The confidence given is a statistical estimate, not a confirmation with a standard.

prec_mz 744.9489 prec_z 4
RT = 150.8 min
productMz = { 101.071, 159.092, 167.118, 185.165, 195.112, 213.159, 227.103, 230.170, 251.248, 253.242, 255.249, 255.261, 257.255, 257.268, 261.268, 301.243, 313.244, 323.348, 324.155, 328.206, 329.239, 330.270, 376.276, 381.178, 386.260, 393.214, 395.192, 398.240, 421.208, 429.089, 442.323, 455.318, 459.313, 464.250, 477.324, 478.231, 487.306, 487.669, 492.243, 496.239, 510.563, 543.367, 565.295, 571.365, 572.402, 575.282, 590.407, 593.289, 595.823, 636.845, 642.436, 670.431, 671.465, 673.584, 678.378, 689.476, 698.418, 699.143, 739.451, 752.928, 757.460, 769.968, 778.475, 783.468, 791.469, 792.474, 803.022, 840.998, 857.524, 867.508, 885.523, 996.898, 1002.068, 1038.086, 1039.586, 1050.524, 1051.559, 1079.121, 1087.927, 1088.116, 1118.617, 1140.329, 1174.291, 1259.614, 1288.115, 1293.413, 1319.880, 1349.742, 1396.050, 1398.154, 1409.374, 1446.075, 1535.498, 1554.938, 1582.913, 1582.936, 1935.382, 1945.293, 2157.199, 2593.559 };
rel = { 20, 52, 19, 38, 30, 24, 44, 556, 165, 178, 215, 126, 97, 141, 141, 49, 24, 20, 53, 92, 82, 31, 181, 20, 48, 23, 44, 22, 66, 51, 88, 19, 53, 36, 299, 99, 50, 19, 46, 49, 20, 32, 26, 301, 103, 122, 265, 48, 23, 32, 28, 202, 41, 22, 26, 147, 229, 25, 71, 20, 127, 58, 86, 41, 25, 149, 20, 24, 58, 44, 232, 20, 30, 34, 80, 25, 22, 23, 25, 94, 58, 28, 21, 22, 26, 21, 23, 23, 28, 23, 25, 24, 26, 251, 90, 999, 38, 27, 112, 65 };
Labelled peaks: y1 +K[+229.1629] (376.276); y2 +T (477.324); y3 +L (590.407); y4 +V (689.476); b1 +[+229.1629]-V (329.239); b2 +L (442.323); b3 +E (571.365); b4 +V (670.431); b5 +S (757.460); b6 +Q (885.523); b10 (1582.936); b14^2+ (1002.068); b16^2+ +AT (1088.116); y2-18 (459.313); y3-18 (572.402); y4-18 (671.465); b5-18 (739.451); b6-18 (867.508); b16-18 (2157.199); a1 (301.243); a3 (543.367); a4 (642.436); a6 (857.524); a10 (1554.938); internal PP-28 (167.118); internal LV-28 (185.165); internal PP (195.112); internal LV (213.159); internal PE (227.103); internal PPE (324.155); internal PPEA (395.192); internal PPPE (421.208); internal K[+229.1629]P (455.318); internal PPPEA (492.243); internal PPEAT (496.239); internal PPPEAT (593.289); internal PGWK[+229.1629] (698.418); immonium Q (101.071); immonium W (159.092); tag ion (230.170)
ID: [+229.1629]-VLEVSQPGWK[+229.1629]PPPEATLVLTK[+229.1629] (99%)
Chemical formula: C131[13C]12H233N28[15N]3O36 | Bonds covered: 13 of 20 | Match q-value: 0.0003 | Source protein: Protein disulfide-isomerase A4 (A0A3Q2CL01) | Protein positions: 156-176

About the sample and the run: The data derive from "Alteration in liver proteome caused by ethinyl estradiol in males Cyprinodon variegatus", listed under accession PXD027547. Organism of origin: Cyprinodon variegatus. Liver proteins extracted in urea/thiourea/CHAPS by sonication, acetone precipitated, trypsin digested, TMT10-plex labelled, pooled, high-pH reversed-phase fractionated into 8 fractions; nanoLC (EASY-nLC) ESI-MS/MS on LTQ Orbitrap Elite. Sample conditions: run type: fraction series; material: liver; sex: male; TMT mix: 5 ethinyl estradiol 100 ng/L pools and 5 solvent control (DMSO) pools; time: 7 days exposure. Cleavage enzyme: trypsin. Instrument | LTQ Orbitrap Elite.